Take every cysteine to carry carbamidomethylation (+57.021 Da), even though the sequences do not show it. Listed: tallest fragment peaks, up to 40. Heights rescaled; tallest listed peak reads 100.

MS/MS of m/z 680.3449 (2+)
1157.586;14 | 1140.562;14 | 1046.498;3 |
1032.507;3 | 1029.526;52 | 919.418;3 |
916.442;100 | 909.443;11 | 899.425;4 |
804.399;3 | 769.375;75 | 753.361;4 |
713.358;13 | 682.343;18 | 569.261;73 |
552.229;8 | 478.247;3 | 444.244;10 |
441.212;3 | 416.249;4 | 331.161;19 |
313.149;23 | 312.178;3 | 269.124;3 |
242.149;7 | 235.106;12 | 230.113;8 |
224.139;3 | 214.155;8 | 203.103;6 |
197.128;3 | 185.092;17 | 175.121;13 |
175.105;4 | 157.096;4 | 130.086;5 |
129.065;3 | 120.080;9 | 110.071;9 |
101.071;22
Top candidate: TTQLFSLPCHR (confidence 0.99)
PTMs: only the fixed ones
Calculated mass: 1358.6765 Da
Explained intensity: 89%
Cleavages seen: 8 of 10
Ions assigned: 916.442 is y7, 769.375 is y6, 569.261 is y4, 1029.526 is y8, 313.149 is b3-18, 101.071 is Q immonium, 331.161 is b3, 682.343 is y5, 185.092 is b2-18, 1157.586 is y9, 1140.562 is y9-17, 175.121 is y1, 235.106 is int FS, 444.244 is b4, 120.080 is F immonium, 110.071 is H immonium, 552.229 is y4-17, 230.113 is int TQ, 214.155 is int QL-28, 242.149 is int QL, 203.103 is b2, 175.105 is a2, 899.425 is y7-17, 416.249 is a4, 312.178 is y2

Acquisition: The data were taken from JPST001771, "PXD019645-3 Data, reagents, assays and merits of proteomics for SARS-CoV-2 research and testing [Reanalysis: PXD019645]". Sample details: material: cells. Digestion of the proteins employed trypsin. Instrument: Orbitrap Fusion Lumos.